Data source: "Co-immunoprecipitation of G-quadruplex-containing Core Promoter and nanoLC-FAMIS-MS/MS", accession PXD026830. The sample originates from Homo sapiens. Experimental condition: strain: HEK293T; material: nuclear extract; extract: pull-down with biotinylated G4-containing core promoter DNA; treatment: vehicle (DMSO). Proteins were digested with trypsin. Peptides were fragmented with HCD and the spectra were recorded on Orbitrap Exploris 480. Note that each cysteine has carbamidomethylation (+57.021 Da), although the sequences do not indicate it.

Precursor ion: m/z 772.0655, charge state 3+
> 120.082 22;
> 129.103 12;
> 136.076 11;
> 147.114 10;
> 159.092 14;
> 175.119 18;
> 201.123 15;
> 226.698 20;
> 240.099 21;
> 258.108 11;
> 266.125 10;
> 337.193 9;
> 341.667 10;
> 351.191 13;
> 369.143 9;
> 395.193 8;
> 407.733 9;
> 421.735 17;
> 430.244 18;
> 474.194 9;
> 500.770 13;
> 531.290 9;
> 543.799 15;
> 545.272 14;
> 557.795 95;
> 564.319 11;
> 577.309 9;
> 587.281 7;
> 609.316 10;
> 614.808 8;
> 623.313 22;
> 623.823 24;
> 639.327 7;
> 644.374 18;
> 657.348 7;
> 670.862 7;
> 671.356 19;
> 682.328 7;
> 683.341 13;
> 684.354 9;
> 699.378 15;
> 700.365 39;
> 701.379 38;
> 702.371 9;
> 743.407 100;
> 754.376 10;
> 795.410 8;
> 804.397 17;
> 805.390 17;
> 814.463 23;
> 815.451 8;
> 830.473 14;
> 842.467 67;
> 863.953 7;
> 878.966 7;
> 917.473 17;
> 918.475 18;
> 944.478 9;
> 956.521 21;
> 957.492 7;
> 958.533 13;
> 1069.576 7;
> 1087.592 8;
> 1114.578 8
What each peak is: 147.114 = y1; 577.309 = y5; 842.467 = y8; 421.735 = y8²⁺; 956.521 = y9; 1069.576 = y10; 564.319 = b5; 701.379 = b6; 351.191 = b6²⁺; 814.463 = b7; 407.733 = b7²⁺; 500.770 = b8²⁺; 1114.578 = b9; 557.795 = b9²⁺; 623.313 = b10²⁺; 129.103 = y1-H2O; 684.354 = b6-NH3; 614.808 = b10-NH3²⁺; 670.862 = b11-H2O²⁺; 395.193 = internal PPAE; 159.092 = immonium W
Best match: PPIQQHIWNMLNPPAEVTTK
Estimated probability: 90%
Other possibilities: nothing close
Mods: none
Chemical formula: C105H164N28O29S
Error: -8.3 ppm
Bond coverage: 10 of 19
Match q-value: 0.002
Protein: X-ray repair cross-complementing protein 5 (XRCC5, P13010)
Protein's organism: Homo sapiens
Order taken from the database: P1-Q5, P13-A15, E16-T19